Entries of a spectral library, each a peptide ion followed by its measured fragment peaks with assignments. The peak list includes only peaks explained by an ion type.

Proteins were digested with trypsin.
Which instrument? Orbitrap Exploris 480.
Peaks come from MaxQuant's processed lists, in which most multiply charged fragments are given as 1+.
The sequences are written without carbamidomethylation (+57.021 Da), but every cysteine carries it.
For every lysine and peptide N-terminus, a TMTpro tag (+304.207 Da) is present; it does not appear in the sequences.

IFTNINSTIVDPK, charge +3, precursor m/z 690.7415
<peaks>
1) 120.080 <27> [imm(F)]
2) 184.071 <28> [int. NS-H2O]
3) 187.144 <27> [int. TI-CO]
4) 198.087 <15> [int. TN-H2O]
5) 200.139 <12> [int. NI-CO]
6) 202.082 <22> [int. NS]
7) 215.139 <23> [int. TI]
8) 216.097 <19> [int. TN]
9) 228.132 <39> [int. NI]
10) 305.214 <44> [cleaved tag]
11) 332.204 <12> [y3++]
12) 363.165 <14> [int. FTN]
13) 390.303 <22> [a1]
14) 418.297 <155> [b1]
15) 451.319 <148> [y1]
16) 548.371 <1000> [y2]
17) 565.365 <157> [b2]
18) 648.402 <52> [b3-H2O]
19) 663.398 <152> [y3]
20) 666.412 <116> [b3]
21) 752.460 <41> [a4]
22) 762.445 <69> [b4-H2O]
23) 762.463 <141> [y4]
24) 780.455 <692> [b4]
25) 865.544 <29> [a5]
26) 875.547 <22> [y5]
27) 893.538 <314> [b5]
28) 990.555 <30> [b6-NH3]
29) 1007.580 <72> [b6]
30) 1076.601 <74> [b7-H2O]
31) 1094.612 <22> [b7]
32) 1177.647 <94> [b8-H2O]
33) 1195.661 <25> [b8]
</peaks>
Conf.: near certain